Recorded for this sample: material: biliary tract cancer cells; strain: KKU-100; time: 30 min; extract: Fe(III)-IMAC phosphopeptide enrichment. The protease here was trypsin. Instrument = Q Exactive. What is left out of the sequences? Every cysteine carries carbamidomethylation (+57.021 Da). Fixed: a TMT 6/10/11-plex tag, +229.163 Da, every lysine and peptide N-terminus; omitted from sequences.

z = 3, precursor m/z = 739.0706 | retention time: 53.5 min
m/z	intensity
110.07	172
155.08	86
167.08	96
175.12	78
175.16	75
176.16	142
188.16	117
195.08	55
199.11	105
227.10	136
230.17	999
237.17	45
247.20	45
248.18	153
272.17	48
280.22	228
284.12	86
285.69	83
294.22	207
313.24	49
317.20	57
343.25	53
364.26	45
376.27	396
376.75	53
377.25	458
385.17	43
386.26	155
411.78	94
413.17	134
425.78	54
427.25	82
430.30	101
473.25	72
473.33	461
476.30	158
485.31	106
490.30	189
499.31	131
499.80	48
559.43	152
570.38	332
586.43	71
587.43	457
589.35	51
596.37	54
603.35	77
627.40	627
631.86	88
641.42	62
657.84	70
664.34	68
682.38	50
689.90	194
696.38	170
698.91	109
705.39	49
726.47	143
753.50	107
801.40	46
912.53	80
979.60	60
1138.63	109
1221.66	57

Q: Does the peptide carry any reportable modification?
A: Yes, report phosphorylation on S3.

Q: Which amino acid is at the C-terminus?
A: Lysine (K).

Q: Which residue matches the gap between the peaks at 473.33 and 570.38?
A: It works out to 97.05, which fits proline (P) (residue mass 97.05).

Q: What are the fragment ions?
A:
376.27,y1
473.33,y2
237.17,y2^2+
570.38,y3
285.69,y3^2+
627.40,y4
726.47,y5
912.53,y7
1138.63,y9
587.43,b1
294.22,b1^2+
753.50,b3-H3PO4
377.25,b3-H3PO4^2+
425.78,b4-H3PO4^2+
979.60,b5-H3PO4
490.30,b5-H3PO4^2+
603.35,b7-H3PO4^2+
631.86,b8-H3PO4^2+
696.38,b9-H3PO4^2+
559.43,a1
155.08,GP internal
199.11,PE-CO internal
227.10,PE internal
284.12,PEG internal
413.17,EPEG internal
230.17,cleaved tag

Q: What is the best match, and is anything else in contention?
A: KPS[+79.9663]PEPEGEVGPPK (99%)

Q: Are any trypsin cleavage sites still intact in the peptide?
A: Zero.

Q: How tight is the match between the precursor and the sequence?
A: The m/z calculates to 739.0708, so the error is -0.3 ppm.